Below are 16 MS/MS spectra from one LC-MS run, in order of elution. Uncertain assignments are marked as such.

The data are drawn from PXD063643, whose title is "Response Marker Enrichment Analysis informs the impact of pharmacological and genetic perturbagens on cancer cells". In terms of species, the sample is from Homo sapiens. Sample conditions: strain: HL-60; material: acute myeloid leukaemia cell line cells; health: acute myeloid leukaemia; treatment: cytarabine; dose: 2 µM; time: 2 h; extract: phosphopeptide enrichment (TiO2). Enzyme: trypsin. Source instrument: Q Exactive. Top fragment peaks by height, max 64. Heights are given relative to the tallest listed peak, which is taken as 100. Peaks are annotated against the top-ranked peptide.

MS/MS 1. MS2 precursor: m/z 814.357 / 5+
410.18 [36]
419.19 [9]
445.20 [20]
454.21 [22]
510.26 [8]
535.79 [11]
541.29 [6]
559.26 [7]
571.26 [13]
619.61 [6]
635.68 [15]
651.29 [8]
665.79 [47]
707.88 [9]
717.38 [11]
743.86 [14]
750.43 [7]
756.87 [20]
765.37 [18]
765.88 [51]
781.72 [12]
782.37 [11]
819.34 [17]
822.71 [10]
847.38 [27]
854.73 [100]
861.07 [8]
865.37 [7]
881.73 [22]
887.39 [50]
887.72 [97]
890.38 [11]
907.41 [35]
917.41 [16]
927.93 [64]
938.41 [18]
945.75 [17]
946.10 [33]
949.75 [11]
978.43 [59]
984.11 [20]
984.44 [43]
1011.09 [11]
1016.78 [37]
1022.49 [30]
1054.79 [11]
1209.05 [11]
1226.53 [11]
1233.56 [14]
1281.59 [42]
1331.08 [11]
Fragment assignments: 510.26 is y4, 535.79 is y9++, 887.39 is y22+++, 978.43 is y25+++ +SGE, 1016.78 is y26+++ +D, 651.29 is b6, 907.41 is b9 +QGA, 454.21 is b9++, 1281.59 is y22-H3PO4++, 819.34 is b8-NH3, 410.18 is b8-NH3++, 890.38 is b9-NH3, 445.20 is b9-H2O++, 559.26 is b11-H2O++, 887.72 is y22+++ 13C
Best match: QQHEGAQGALDSGEPPQC[+57.0215]RS[+79.9663]PEGEQEDRPGLHAYEK [55%]

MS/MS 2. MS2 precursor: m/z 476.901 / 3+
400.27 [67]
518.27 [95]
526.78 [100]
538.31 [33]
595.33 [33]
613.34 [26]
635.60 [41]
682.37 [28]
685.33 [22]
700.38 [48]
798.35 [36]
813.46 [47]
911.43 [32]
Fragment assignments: 400.27 is y3 +PKR, 798.35 is y7, 911.43 is y8 +L, 518.27 is b4, 813.46 is y8-H3PO4, 613.34 is b5-H2O, 700.38 is b6-H2O
Best match: FIQELSGSS[+79.9663]PKR [70%]; FIQELSGS[+79.9663]SPKR [20%]

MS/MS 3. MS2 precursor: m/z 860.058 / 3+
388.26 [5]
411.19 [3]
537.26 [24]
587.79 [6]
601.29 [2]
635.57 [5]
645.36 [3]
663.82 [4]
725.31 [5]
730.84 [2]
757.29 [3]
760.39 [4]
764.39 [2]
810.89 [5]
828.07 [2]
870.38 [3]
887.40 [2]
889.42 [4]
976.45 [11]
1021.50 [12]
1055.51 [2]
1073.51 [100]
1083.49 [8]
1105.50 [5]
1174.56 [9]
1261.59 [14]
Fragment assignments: 645.36 is y6, 760.39 is y7 +D, 889.42 is y8 +E, 976.45 is y9 +S, 1073.51 is y10 +P, 537.26 is y10++, 1174.56 is y11 +T, 587.79 is y11++, 1261.59 is y12 +S, 764.39 is b8, 1055.51 is y10-H2O, 1021.50 is b11-H3PO4, 411.19 is internal PPTD
Best match: APKPPTDGSTS[+79.9663]PTSTPSEDQEALGK [55%]; APKPPTDGS[+79.9663]TSPTSTPSEDQEALGK [20%]; APKPPTDGST[+79.9663]SPTSTPSEDQEALGK [10%]

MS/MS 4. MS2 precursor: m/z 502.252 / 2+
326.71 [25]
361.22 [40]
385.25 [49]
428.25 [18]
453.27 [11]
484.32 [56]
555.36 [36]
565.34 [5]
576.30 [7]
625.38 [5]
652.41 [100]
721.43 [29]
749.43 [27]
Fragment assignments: 385.25 is y3 +PLR, 484.32 is y4 +V, 555.36 is y5 +A, 652.41 is y6 +P, 326.71 is y6++, 721.43 is y7-H3PO4, 361.22 is y7-H3PO4++
Best match: SPS[+79.9663]PAVPLR [95%]; S[+79.9663]PSPAVPLR [5%]
Monoisotopic mass: 1002.4899 Da; Residues whose order the peaks leave open: S1-S3, P7-R9

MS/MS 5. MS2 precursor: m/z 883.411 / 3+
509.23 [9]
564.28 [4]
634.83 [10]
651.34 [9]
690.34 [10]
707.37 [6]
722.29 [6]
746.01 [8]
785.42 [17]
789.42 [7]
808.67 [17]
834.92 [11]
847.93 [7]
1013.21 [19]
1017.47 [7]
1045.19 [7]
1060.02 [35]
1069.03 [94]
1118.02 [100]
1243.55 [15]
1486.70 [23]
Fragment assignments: 690.34 is y6, 789.42 is y7 +V, 1486.70 is y14, 1118.02 is y21++, 1069.03 is y21-H3PO4++, 564.28 is internal PQPPSG
Best match: STPQPPSGKTT[+79.9663]PNSGDVQVTEDAVR [35%]; STPQPPS[+79.9663]GKTTPNSGDVQVTEDAVR [15%]; STPQPPSGKT[+79.9663]TPNSGDVQVTEDAVR [5%]

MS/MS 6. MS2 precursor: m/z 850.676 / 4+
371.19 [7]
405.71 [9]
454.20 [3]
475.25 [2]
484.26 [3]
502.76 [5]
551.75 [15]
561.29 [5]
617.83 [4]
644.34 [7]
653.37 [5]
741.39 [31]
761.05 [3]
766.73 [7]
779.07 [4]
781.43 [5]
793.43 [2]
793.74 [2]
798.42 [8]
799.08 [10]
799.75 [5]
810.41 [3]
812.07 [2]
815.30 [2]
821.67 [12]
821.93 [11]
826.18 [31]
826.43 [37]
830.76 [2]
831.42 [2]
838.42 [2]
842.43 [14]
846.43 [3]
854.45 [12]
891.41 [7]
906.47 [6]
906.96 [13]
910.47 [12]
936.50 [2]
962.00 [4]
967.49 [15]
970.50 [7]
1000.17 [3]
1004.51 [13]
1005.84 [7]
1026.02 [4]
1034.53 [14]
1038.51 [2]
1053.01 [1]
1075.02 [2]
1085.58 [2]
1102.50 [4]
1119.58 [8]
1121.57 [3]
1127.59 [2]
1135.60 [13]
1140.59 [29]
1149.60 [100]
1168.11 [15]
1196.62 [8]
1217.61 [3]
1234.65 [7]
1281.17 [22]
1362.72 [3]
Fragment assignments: 644.34 is y6, 741.39 is y7 +P, 1102.50 is y10 +PPS[+79.9663], 551.75 is y10++, 891.41 is y16++, 830.76 is y23+++, 653.37 is b6, 781.43 is b7 +Q, 910.47 is b8 +E, 967.49 is b9 +G, 484.26 is b9++, 1121.57 is b11 +PG, 561.29 is b11++, 1234.65 is b12 +L, 617.83 is b12++, 1362.72 is b13 +Q, 936.50 is b17++, 1149.60 is b21++, 766.73 is b21+++, 799.08 is b22+++ +P, 810.41 is y8-H3PO4, 405.71 is y8-H3PO4++, 1004.51 is y10-H3PO4, 502.76 is y10-H3PO4++, 842.43 is y16-H3PO4++, 906.47 is y17-H3PO4++, 970.50 is y18-H3PO4++, 1034.53 is y19-H3PO4++, 1075.02 is y19-NH3++, 1119.58 is y21-H3PO4++, 1168.11 is y22-H3PO4++, 1196.62 is y23-H3PO4++, 475.25 is b9-H2O++, 1217.61 is b12-NH3, 1140.59 is b21-H2O++, 1281.17 is b24-H3PO4++, 826.18 is prec-H3PO4++++, 846.43 is prec-NH3++++, 371.19 is internal LQE, 826.43 is prec-H3PO4++++ 13C
Best match: QGRPTLQEGPGLQQKPRPEAEPPS[+79.9663]PPSGDLR [98%]
Monoisotopic mass: 3398.6732 Da; Residues whose order the peaks leave open: Q1-L6, P10-G11, Q14-K15, P16-R17, P18-E21, P23-S24, P26-R31

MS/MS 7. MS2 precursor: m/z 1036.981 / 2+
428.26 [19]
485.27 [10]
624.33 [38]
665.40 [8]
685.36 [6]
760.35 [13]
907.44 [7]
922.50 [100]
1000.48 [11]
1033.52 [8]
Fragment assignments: 428.26 is y4, 485.27 is y5 +G, 922.50 is y10, 1033.52 is y11-NH3
Best match: ALSGTS[+79.9663]PDDVQPGPSVGPPSK [50%]; ALSGT[+79.9663]SPDDVQPGPSVGPPSK [5%]

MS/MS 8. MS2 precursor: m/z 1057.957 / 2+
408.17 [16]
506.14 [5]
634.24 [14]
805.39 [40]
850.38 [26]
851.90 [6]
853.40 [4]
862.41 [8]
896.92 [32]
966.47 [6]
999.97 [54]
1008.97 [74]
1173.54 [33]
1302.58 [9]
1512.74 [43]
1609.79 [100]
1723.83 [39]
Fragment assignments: 850.38 is y7, 1173.54 is y10 +SHV, 1302.58 is y11 +E, 1512.74 is y13 +PL, 1609.79 is y14 +P, 805.39 is y14++, 1723.83 is y15 +N, 862.41 is y15++, 506.14 is b4, 853.40 is y15-H2O++, 896.92 is y16-H3PO4++, 408.17 is b4-H3PO4, 1008.97 is prec-H3PO4++
Best match: HSS[+79.9663]NPPLESHVGWVMDSR [60%]; HS[+79.9663]SNPPLESHVGWVMDSR [30%]

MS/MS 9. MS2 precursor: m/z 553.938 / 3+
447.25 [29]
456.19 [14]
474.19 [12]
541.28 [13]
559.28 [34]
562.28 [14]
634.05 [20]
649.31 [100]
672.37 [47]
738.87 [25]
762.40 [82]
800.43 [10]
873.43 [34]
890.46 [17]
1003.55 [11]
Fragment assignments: 447.25 is y4, 562.28 is y5 +D, 649.31 is y6 +S, 762.40 is y7 +L, 890.46 is y8 +Q, 1003.55 is y9 +L, 873.43 is y8-NH3, 559.28 is b5-H3PO4, 672.37 is b6-H3PO4, 800.43 is b7-H3PO4
Best match: LS[+79.9663]QTFLQLSDGDKK [55%]; LSQT[+79.9663]FLQLSDGDKK [35%]

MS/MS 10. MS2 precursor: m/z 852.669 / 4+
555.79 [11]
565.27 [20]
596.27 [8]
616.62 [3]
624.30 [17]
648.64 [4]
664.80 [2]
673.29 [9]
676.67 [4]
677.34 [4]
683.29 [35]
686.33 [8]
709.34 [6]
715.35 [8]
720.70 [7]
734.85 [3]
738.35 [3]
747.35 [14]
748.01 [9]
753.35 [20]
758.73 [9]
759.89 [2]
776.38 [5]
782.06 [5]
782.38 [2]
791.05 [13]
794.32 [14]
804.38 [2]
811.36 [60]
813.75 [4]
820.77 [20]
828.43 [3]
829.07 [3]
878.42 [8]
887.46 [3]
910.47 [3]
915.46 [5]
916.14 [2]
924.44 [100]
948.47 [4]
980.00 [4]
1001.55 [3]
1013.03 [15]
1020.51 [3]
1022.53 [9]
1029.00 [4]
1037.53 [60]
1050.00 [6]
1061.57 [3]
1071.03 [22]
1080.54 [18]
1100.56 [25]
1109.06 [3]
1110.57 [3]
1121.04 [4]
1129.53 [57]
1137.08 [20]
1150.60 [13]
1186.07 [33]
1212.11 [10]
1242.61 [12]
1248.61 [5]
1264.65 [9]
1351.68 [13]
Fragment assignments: 596.27 is y4, 683.29 is y5 +S, 811.36 is y6 +Q, 924.44 is y7 +L, 1037.53 is y8 +L, 1150.60 is y9 +L, 1264.65 is y10 +N, 1351.68 is y11 +S, 1100.56 is y19++, 948.47 is y25+++, 565.27 is b5, 887.46 is b8 +PPK, 648.64 is b18+++, 1029.00 is b19++ +L, 686.33 is b19+++, 715.35 is b20+++ +S, 1129.53 is b21++ +N, 753.35 is b21+++, 1186.07 is b22++ +L, 791.05 is b22+++, 1242.61 is b23++ +L, 794.32 is y6-NH3, 1020.51 is y8-NH3, 1212.11 is y22-H3PO4++, 1110.57 is b11-H3PO4, 555.79 is b11-H3PO4++, 673.29 is b13-NH3++, 980.00 is b19-H3PO4++, 1080.54 is b21-H3PO4++, 1137.08 is b22-H3PO4++
Best match: TPTHQPPKPGS[+79.9663]PGRPAC[+57.0215]PLSNLLLQSYEER [90%]
Monoisotopic mass: 3406.6493 Da; Residues whose order the peaks leave open: T1-Q5, P6-K8, P9-S11, P12-P18, Y27-R30

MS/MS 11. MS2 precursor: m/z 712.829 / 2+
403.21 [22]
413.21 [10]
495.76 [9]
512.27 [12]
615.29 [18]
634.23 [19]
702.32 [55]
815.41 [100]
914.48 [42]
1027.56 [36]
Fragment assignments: 615.29 is y5, 702.32 is y6 +S, 815.41 is y7 +L, 914.48 is y8 +V, 1027.56 is y9 +L, 512.27 is b5-H3PO4
Best match: S[+79.9663]TELVLSPDMPR [70%]; ST[+79.9663]ELVLSPDMPR [25%]

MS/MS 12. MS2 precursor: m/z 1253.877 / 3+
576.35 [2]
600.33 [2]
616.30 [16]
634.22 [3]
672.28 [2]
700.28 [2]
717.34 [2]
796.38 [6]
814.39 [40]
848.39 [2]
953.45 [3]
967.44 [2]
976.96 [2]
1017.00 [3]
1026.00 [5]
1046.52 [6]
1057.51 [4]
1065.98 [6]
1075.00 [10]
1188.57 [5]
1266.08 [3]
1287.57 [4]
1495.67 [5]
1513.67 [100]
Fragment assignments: 616.30 is y6, 717.34 is y7 +T, 814.39 is y8 +P, 1057.51 is y11 +SGV, 1287.57 is y13 +DD, 1513.67 is y15 +PE, 796.38 is y8-H2O, 953.45 is y10-NH3, 1495.67 is y15-H2O, 1188.57 is b11-H3PO4, 1075.00 is b19-H3PO4++
Best match: SKPSS[+79.9663]PVVS[+79.9663]EKEFNLDDNIPEDDSGVPTPEDAGK [15%]; S[+79.9663]KPSS[+79.9663]PVVSEKEFNLDDNIPEDDSGVPTPEDAGK [15%]; SKPS[+79.9663]S[+79.9663]PVVSEKEFNLDDNIPEDDSGVPTPEDAGK [15%]

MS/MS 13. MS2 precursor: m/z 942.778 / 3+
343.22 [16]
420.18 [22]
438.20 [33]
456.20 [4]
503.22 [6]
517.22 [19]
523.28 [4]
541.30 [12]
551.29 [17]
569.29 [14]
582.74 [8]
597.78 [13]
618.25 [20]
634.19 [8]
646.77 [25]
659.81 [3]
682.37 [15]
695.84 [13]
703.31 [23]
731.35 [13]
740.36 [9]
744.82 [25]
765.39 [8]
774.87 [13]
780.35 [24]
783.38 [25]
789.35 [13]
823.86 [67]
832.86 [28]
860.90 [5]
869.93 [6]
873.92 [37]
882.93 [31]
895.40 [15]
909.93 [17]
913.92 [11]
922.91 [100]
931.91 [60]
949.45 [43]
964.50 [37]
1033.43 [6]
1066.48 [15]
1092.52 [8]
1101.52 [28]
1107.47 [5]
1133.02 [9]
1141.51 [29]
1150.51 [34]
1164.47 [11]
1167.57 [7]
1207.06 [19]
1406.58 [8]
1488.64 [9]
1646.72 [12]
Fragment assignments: 964.50 is y9, 1033.43 is b9, 517.22 is b9++, 1164.47 is b10 +M, 582.74 is b10++, 618.25 is b11++ +A, 646.77 is b12++ +G, 703.31 is b13++ +L, 789.35 is b15++ +TA, 832.86 is b16++ +S, 931.91 is b18++ +PT, 1066.48 is b10-H3PO4, 597.78 is b12-H3PO4++, 1488.64 is b14-H2O, 744.82 is b14-H2O++, 740.36 is b15-H3PO4++, 780.35 is b15-H2O++, 1646.72 is b16-H2O, 823.86 is b16-H2O++, 882.93 is b18-H3PO4++, 922.91 is b18-H2O++, 1107.47 is b22-NH3++, 1150.51 is b23-H2O++, 1207.06 is b24-H2O++
Best match: RSNSS[+79.9663]GNLHMAGLTASPTPPSSSIITY [30%]; RSNS[+79.9663]SGNLHMAGLTASPTPPSSSIITY [30%]; RS[+79.9663]NSSGNLHMAGLTASPTPPSSSIITY [30%]

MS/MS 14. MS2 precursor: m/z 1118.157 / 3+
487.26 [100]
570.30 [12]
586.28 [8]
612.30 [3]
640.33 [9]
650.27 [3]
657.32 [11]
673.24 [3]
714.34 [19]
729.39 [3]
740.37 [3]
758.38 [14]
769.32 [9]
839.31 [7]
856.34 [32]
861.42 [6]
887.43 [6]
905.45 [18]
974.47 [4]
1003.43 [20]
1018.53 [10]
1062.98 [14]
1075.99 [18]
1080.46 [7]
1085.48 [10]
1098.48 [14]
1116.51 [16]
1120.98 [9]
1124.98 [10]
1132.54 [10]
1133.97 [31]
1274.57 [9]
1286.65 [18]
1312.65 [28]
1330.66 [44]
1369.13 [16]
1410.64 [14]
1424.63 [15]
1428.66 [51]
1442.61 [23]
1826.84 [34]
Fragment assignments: 487.26 is y5, 769.32 is y7 +TT[+79.9663], 856.34 is y8 +S, 1003.43 is y9 +F, 1116.51 is y10 +L, 1274.57 is y12 +GT, 1428.66 is y14 +PG, 570.30 is y6-H3PO4, 650.27 is y6-H2O, 758.38 is y8-H3PO4, 839.31 is y8-NH3, 905.45 is y9-H3PO4, 1018.53 is y10-H3PO4, 1098.48 is y10-H2O, 1330.66 is y14-H3PO4, 1410.64 is y14-H2O, 640.33 is b7-H3PO4, 1826.84 is b17-H3PO4, 1085.48 is prec-H3PO4+++, 673.24 is internal PHDYC[+57.0215]
Best match: T[+79.9663]VAISDAAQLPHDYC[+57.0215]TTPGGTLFSTT[+79.9663]PGGTR [35%]; TVAIS[+79.9663]DAAQLPHDYC[+57.0215]TTPGGTLFSTT[+79.9663]PGGTR [30%]; TVAISDAAQLPHDY[+79.9663]C[+57.0215]TTPGGTLFSTT[+79.9663]PGGTR [10%]; TVAISDAAQLPHDYC[+57.0215]TT[+79.9663]PGGTLFSTT[+79.9663]PGGTR [10%]

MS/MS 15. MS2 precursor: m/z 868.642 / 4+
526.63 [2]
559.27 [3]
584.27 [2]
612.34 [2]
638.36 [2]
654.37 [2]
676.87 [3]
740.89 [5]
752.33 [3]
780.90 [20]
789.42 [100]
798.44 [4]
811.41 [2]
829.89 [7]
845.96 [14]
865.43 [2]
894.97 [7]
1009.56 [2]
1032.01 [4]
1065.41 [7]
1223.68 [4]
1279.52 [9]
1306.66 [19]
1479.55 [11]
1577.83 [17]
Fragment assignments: 752.33 is y6, 865.43 is y7 +I, 559.27 is y14+++, 894.97 is y15++ +I, 1065.41 is b10, 1279.52 is b12 +VD, 654.37 is y6-H3PO4, 1009.56 is y9-H3PO4, 1223.68 is y11-H3PO4, 612.34 is y11-H3PO4++, 676.87 is y12-H3PO4++, 740.89 is y13-H3PO4++, 1577.83 is y14-H3PO4, 789.42 is y14-H3PO4++, 829.89 is y14-NH3++, 845.96 is y15-H3PO4++, 1479.55 is b14-H2O
Best match: VEM[+15.9949]GTSSQNDVDMSWIPQETLNQINKAS[+79.9663]PR [85%]
Monoisotopic mass: 3470.5484 Da; Residues whose order the peaks leave open: V1-D10, V11-D12, M13-W15, P17-Q23, N25-R30

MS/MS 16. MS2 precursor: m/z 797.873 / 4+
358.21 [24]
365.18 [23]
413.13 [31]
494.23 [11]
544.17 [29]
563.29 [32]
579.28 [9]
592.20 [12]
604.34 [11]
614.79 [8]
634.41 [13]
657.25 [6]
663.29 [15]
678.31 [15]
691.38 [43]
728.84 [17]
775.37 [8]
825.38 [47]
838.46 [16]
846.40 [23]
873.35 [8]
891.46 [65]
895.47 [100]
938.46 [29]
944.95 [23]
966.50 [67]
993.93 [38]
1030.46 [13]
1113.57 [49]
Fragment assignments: 358.21 is y3 +NPK, 604.34 is y5 +FV, 691.38 is y6 +S, 838.46 is y7 +F, 895.47 is y8 +G, 966.50 is y9 +A, 1113.57 is y10 +F, 873.35 is b7, 614.79 is b10++ +KNL, 728.84 is b12++ +ID, 775.37 is b7-H3PO4, 846.40 is b15-H3PO4++, 993.93 is b17-H2O++
Best match: ARLS[+79.9663]YSDKNLIDSMDQSAFAGFSFVNPK [50%]; ARLSYS[+79.9663]DKNLIDSMDQSAFAGFSFVNPK [35%]